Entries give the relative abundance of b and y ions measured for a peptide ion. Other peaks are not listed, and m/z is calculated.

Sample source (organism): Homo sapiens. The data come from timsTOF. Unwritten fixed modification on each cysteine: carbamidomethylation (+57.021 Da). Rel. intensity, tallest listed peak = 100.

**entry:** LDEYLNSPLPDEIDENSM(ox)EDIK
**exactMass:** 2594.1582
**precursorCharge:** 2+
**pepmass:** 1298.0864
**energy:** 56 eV
Product m/z;intensity;ion
1550.653;48;y13
1096.446;12;y9
1045.520;32;b9
932.436;49;b8
852.377;100;y7
835.383;34;b7
748.351;5;b6
738.334;68;y6
634.308;49;b5
521.224;97;b4
358.161;46;b3
260.197;46;y2

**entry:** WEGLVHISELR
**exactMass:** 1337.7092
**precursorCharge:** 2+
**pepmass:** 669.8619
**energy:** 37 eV
Product m/z;intensity;ion
1152.637;29;y10
1051.521;43;b9
1023.595;17;y9
853.489;27;y7
754.421;29;y6
722.362;68;b6
617.362;56;y5
585.303;40;b5
504.278;100;y4
486.235;86;b4
417.246;37;y3
373.151;95;b3
316.129;44;b2
288.203;51;y2

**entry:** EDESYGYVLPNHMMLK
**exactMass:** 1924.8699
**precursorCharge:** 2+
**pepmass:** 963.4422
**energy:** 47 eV
Product m/z;intensity;ion
1302.670;53;y11
1082.585;22;y9
983.516;64;y8
870.432;51;y7
844.300;27;b7
681.236;47;b6
659.337;33;y5
624.215;58;b5
522.278;77;y4
391.237;100;y3